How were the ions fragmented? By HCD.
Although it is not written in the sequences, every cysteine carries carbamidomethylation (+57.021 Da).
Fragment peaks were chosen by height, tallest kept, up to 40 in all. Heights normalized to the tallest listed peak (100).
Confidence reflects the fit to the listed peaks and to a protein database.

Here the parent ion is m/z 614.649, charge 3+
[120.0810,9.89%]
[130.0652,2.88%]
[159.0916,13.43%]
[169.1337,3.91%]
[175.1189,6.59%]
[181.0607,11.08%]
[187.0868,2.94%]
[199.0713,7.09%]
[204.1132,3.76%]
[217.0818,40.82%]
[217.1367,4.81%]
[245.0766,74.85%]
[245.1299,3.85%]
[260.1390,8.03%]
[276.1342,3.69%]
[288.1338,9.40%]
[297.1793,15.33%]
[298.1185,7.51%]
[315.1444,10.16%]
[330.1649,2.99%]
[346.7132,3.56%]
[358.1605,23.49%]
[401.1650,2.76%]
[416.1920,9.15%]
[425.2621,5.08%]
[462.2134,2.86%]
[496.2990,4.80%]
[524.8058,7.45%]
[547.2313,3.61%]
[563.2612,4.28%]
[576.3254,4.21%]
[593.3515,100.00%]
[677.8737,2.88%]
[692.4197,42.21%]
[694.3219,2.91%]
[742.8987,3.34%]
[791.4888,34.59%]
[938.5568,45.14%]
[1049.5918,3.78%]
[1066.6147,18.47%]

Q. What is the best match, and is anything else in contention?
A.
- DELMTWQFVVPAHLR, very high

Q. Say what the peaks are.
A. 120.0810 immonium F; 159.0916 immonium W; 175.1189 y1; 217.0818 a2; 217.1367 internal-LM-CO; 245.0766 b2; 245.1299 internal-LM; 260.1390 internal-TW-CO; 276.1342 internal-QF; 288.1338 internal-TW; 297.1793 y5 2+; 315.1444 internal-WQ; 330.1649 a3; 346.7132 y6 2+; 358.1605 b3; 416.1920 internal-TWQ; 425.2621 y3; 462.2134 internal-WQF; 496.2990 y4; 547.2313 internal-MTWQ; 563.2612 internal-TWQF; 576.3254 y5-NH3; 593.3515 y5; 692.4197 y6; 742.8987 y12 2+; 791.4888 y7; 938.5568 y8; 1049.5918 y9-NH3; 1066.6147 y9